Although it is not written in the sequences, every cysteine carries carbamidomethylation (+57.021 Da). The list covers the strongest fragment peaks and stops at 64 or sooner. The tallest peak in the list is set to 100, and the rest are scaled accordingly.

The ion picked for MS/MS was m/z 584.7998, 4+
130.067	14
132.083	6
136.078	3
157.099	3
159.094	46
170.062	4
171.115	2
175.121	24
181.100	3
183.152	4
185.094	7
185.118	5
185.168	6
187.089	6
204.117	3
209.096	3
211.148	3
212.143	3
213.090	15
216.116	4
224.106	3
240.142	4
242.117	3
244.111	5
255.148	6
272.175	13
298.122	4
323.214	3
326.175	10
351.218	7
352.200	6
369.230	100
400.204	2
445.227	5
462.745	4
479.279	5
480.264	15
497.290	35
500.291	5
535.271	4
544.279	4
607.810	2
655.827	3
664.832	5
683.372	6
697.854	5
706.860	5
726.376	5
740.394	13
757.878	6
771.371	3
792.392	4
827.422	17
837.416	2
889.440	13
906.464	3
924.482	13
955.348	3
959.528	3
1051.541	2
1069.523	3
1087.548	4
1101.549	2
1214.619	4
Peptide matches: {"IPDPPKHEHYPTPSGWQPPR": "99%"}
PTMs: none
Elemental formula: C108H154N30O29
Monoisotopic mass: 2335.1498 Da
Precursor error: +8.7 ppm
Cleavages seen: 12 of 19
Taxon: Homo sapiens
Precursor neutral mass: 2335.170 Da
Order not fixed by the main ion series: I1-P2, P4-H9, P11-T12
Ions assigned:
- y1, 175.121
- y2, 272.175
- y3, 369.230
- y3^2, 185.118
- y4, 497.290
- y5, 683.372
- y6, 740.394
- y7, 827.422
- y8, 924.482
- y8^2, 462.745
- b2, 211.148
- b3, 326.175
- b9, 1051.541
- b10, 1214.619
- b10^2, 607.810
- b12^2, 706.860
- y2-17, 255.148
- y3-18, 351.218
- y3-17, 352.200
- y4-18, 479.279
- y4-17, 480.264
- y8-18, 906.464
- b12-18^2, 697.854
- a2, 183.152
- internal-PS-28, 157.099
- internal-PS, 185.094
- internal-PD, 213.090
- internal-GW-28, 216.116
- internal-PSG-18, 224.106
- internal-PSG, 242.117
- internal-GW, 244.111
- internal-PPK, 323.214
- internal-PPKHEH, 726.376
- internal-PKHEHY, 792.392
- imm Y, 136.078
- imm W, 159.094

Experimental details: In terms of species, the sample is from Homo sapiens. Proteins were digested with trypsin. Ion dissociation was performed by HCD.